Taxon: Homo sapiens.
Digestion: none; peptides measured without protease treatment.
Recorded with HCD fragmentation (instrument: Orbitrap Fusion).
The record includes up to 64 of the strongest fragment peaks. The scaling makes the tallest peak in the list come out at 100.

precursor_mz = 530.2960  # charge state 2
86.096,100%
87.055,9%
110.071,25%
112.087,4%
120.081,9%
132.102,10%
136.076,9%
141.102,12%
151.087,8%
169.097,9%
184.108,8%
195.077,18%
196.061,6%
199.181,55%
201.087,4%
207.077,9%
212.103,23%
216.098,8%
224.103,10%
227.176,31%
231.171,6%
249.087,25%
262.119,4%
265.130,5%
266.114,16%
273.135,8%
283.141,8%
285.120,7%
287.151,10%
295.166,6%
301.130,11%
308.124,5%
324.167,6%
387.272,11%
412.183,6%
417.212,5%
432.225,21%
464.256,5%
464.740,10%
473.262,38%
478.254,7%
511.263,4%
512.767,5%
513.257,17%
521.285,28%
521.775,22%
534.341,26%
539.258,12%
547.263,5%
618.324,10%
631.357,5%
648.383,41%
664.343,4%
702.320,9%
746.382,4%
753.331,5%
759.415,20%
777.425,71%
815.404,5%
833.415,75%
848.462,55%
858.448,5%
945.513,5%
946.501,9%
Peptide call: LLSQSVHYL 0.99
Modified residues: none
Chemical formula: C49H78N12O14
Explained intensity: 41%
Bond coverage: 7 of 8
Fragment annotation:
m/z 86.096: imm(L/I)
m/z 110.071: imm(H)
m/z 132.102: y1
m/z 136.076: imm(Y)
m/z 199.181: a2
m/z 216.098: internal-SQ
m/z 227.176: b2
m/z 273.135: internal-HY-CO
m/z 295.166: y2
m/z 301.130: internal-HY
m/z 324.167: internal-SVH
m/z 417.212: y7²⁺
m/z 432.225: y3
m/z 521.285: prec-H2O²⁺
m/z 618.324: y5
m/z 746.382: y6
m/z 815.404: y7-H2O
m/z 833.415: y7
m/z 946.501: y8
Another precursor seems to contribute: NPAENFRVL/2 at m/z 530.28, with b2 212.103, y2 231.171, b3 283.141, y3 387.272, b4 412.183, y4 534.341, y5 648.383, y6 777.425, y7 848.462, y8 945.513